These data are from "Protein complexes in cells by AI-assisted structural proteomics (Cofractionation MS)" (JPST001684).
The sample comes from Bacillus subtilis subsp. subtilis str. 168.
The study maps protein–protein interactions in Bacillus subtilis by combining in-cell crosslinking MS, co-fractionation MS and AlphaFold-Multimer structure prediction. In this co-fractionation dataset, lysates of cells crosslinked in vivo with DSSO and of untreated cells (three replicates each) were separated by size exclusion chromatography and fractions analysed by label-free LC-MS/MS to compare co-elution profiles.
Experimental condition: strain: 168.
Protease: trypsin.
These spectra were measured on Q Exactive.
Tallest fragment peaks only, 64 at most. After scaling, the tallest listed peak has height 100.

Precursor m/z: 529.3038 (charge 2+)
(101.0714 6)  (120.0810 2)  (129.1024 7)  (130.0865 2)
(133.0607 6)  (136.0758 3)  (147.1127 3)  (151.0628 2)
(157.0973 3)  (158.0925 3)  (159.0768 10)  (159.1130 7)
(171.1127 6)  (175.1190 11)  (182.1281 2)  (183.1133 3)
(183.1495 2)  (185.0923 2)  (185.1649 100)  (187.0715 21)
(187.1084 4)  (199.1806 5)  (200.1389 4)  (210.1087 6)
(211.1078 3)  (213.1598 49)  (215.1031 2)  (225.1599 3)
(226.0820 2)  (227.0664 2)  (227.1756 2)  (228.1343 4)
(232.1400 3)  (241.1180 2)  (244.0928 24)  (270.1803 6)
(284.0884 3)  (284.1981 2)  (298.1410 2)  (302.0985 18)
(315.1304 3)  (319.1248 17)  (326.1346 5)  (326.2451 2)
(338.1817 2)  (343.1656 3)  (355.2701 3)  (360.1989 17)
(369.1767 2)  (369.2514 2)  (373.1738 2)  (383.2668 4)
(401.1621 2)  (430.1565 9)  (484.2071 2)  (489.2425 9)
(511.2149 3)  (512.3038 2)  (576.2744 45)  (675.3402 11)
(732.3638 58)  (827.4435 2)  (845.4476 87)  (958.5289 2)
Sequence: VILGVSEGAGR [confident]
PTMs: none
Calculated mass: 1056.5928 Da
Mass error: +0.3 ppm
Protein: Probable fructose-bisphosphate aldolase (fbaA, P13243)
Position in protein: 45-55
Taxon: Bacillus subtilis
Annotated peaks: 185.1649 a2; 845.4476 y9; 732.3638 y8; 213.1598 b2; 576.2744 y6; 187.0715 internal EG; 360.1989 y4; 675.3402 y7; 175.1190 y1; 159.0768 internal EG-CO; 489.2425 y5; 129.1024 internal GV-CO; 159.1130 internal VS-CO; 270.1803 internal LGV; 171.1127 internal LG; 199.1806 internal IL-CO; 383.2668 b4; 187.1084 internal VS; 157.0973 internal GV; 158.0925 y1-NH3; 315.1304 internal EGAG; 232.1400 y2; 355.2701 a4; 227.1756 internal IL; 326.2451 b3; 284.1981 internal ILG; 958.5289 y10; 827.4435 y9-H2O; 373.1738 internal GVSE